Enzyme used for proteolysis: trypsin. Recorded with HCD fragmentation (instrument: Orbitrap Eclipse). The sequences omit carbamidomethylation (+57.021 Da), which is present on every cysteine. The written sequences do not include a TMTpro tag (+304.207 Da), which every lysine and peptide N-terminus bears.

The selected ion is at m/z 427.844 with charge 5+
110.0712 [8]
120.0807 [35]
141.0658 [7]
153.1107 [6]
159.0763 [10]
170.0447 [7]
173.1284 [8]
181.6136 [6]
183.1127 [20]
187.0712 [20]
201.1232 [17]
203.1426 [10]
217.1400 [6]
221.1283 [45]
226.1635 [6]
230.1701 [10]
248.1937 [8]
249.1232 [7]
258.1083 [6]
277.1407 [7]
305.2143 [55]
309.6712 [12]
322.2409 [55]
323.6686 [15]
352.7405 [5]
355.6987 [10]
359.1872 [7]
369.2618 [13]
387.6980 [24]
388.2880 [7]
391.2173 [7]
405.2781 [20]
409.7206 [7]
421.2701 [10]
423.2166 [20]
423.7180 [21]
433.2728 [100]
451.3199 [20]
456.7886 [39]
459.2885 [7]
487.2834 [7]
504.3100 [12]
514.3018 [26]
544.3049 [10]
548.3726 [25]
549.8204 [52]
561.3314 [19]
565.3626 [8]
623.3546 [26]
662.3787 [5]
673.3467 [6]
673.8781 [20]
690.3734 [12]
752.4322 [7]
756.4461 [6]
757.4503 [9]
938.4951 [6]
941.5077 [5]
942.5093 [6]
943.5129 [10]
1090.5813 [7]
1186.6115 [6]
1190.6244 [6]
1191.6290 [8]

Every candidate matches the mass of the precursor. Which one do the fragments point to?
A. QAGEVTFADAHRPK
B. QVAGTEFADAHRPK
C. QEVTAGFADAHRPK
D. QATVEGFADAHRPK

Best fit: A
Matching the b and y ions to the spectrum gives 14 for A, 10 for B, 10 for C and 11 for D.

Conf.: 99%
Peak annotations:
* 433.2728 = b(1)
* 305.2143 = intact tag
* 549.8204 = y(7)²⁺
* 221.1283 = int TF-CO
* 456.7886 = y(5)²⁺
* 120.0807 = immonium F
* 623.3546 = y(8)²⁺
* 514.3018 = y(6)²⁺
* 548.3726 = y(2)
* 405.2781 = a(1)
* 673.8781 = y(9)²⁺
* 187.0712 = int GE
* 451.3199 = y(1)
* 183.1127 = int VT-H2O
* 561.3314 = b(3)
* 201.1232 = int VT
* 690.3734 = b(4)
* 504.3100 = b(2)
* 421.2701 = y(4)²⁺
* 544.3049 = b(3)-NH3
* 159.0763 = int GE-CO
* 110.0712 = immonium H
* 173.1284 = int VT-CO
* 1090.5813 = b(8)-H2O
* 391.2173 = int HRP
* 249.1232 = int TF
* 487.2834 = b(2)-NH3
* 258.1083 = int AGE
* 226.1635 = y(1)²⁺
* 673.3467 = b(4)-NH3
* 352.7405 = y(3)²⁺
* 662.3787 = a(4)